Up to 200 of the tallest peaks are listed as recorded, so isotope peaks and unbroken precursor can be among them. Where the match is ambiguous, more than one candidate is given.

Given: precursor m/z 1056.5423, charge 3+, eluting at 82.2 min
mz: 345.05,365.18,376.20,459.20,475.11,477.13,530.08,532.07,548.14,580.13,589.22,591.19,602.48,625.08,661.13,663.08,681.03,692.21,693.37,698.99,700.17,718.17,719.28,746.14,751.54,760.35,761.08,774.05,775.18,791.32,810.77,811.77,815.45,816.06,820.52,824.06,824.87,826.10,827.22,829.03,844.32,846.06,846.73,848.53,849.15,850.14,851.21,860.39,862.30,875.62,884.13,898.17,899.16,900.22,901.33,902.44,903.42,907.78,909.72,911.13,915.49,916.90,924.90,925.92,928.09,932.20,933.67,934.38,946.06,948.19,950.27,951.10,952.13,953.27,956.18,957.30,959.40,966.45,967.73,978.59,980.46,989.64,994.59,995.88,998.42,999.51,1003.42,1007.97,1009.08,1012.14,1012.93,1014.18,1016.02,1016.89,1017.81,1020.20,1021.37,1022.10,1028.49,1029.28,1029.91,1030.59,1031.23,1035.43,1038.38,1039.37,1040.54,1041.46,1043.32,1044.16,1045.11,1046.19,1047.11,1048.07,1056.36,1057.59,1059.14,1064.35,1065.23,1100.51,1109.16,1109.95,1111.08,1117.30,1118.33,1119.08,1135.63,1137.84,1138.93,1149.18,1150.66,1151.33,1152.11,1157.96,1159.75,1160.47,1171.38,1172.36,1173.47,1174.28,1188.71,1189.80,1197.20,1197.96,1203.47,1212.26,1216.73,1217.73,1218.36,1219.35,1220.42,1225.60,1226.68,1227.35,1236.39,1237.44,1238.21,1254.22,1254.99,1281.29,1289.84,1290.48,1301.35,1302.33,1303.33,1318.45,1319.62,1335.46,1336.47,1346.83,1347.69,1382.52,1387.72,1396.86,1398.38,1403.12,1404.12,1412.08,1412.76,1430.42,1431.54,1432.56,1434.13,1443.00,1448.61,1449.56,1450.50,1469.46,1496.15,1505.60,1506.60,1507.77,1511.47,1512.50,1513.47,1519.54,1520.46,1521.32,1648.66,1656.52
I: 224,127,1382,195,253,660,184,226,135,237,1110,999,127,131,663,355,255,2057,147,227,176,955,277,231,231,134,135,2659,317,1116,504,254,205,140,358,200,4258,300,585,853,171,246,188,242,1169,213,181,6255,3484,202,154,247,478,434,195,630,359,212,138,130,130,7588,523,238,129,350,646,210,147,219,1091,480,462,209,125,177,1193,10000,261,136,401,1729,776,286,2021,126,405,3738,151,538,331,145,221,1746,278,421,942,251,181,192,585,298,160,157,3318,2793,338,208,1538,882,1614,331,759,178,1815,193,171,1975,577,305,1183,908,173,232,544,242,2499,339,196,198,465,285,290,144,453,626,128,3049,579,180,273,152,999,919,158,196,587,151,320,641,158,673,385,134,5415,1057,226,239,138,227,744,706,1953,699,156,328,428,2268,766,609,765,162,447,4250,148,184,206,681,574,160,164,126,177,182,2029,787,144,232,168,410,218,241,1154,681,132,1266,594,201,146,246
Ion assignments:
* 376.20 = y1
* 475.11 = y2
* 589.22 = y3
* 718.17 = y4
* 849.15 = y5
* 950.27 = y6
* 1064.35 = y7
* 1135.63 = y8
* 1236.39 = y9
* 1335.46 = y10
* 1448.61 = y11
* 1519.54 = y12
* 829.03 = y13^2+
* 998.42 = y16^2+
* 1197.20 = y20^2+
* 1412.08 = y24^2+
* 345.05 = b1
* 661.13 = b4
* 774.05 = b5
* 1172.36 = b9
* 1301.35 = b10
* 1511.47 = b12
* 824.87 = b13^2+
* 860.39 = b14^2+
* 916.90 = b15^2+
* 966.45 = b16^2+
* 1016.89 = b17^2+
* 1109.16 = b19^2+
* 1396.86 = b24^2+
* 989.64 = y16-H2O^2+
* 1007.97 = b17-H2O^2+
* 1043.32 = b18-H2O^2+
* 719.28 = y4 iso1
* 775.18 = b5 iso1
* 850.14 = y5 iso1
* 951.10 = y6 iso1
* 1065.23 = y7 iso1
* 1173.47 = b9 iso1
* 1237.44 = y9 iso1
* 1302.33 = b10 iso1
* 1336.47 = y10 iso1
* 1449.56 = y11 iso1
* 1512.50 = b12 iso1
* 1520.46 = y12 iso1
Sequence: [+229.1629]-DGQMLPGEDEPLHALVTANTMENVK[+229.1629]
Posterior probability: 0.99
Chemical formula: C130[13C]8H225N33[15N]2O45S2; Calculated monoisotopic mass: 3166.6044 Da; Matched intensity: 58%; Backbone bonds with an ion: 18 of 24; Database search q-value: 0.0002; From protein: Splicing factor 1 (Sf1, Q64213); Position in protein: 192-216; Precursor neutral mass: 3166.605 Da

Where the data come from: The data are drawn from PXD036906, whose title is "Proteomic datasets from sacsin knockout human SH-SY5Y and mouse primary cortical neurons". Material from Mus musculus was analysed. The sample was digested using trypsin. Fragmentation | CID. Fragment m/z values are accurate only to about 0.5.